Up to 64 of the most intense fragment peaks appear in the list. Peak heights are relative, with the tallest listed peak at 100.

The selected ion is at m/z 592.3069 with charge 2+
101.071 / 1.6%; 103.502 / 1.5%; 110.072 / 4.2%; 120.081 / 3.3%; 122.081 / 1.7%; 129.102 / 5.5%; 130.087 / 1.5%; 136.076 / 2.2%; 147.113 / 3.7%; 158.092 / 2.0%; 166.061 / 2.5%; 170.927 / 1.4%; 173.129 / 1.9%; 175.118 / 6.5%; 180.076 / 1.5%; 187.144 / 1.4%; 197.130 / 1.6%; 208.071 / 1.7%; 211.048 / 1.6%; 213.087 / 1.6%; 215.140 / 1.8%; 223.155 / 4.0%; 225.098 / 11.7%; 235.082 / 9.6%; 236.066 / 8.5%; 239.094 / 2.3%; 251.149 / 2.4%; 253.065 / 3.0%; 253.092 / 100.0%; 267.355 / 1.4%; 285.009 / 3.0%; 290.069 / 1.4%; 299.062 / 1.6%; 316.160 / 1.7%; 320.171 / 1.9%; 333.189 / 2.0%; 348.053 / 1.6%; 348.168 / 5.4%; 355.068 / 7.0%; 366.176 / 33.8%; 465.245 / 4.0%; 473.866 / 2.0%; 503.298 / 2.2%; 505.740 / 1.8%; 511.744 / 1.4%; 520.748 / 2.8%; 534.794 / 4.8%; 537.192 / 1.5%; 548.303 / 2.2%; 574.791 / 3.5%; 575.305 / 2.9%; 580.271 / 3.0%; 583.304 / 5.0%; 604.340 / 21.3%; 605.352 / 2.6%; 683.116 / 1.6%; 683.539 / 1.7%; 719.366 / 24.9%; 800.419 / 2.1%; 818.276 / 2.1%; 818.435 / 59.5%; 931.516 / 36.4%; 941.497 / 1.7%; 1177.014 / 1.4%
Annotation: y1 +R at 175.118; y3 +SA at 333.189; y6 +TAV at 604.340; y7 +D at 719.366; y8 +V at 818.435; y9 +I at 931.516; y10 2+ +H at 534.794; b2 +DH at 253.092; b3 +I at 366.176; b4 +V at 465.245; b5 +D at 580.271; y1-NH3 at 158.092; y3-NH3 at 316.160; y8-H2O at 800.419; b2-H2O at 235.082; b3-H2O at 348.168; a2 at 225.098; parent-H2O 2+ at 583.304; int HI-CO at 223.155; int HI at 251.149; Imm-H at 110.072
Shortlist:
1. DHIVDTAVSAR 99%
Chemical formula: C49H82N16O18
Calculated monoisotopic mass: 1182.5993 Da
Mass error: -0.0 ppm
Intensity explained: 77%
Bonds covered: 7 of 10
From protein: Uncharacterized protein (AXG93_3751s1080, A0A176W199)
Precursor neutral mass: 1182.599 Da

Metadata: Sample organism: Marchantia polymorpha. Experimental condition: run type: fraction series; material: thallus with rhizoids; pooled conditions: Tak-1, Tak-2, Mpfer-1, Mpmri-1; extract: strong cation exchange fractionation; fraction: SCX fraction 6. The peptides result from digestion with trypsin. Fragmentation was carried out by HCD, with Q Exactive Plus as the instrument.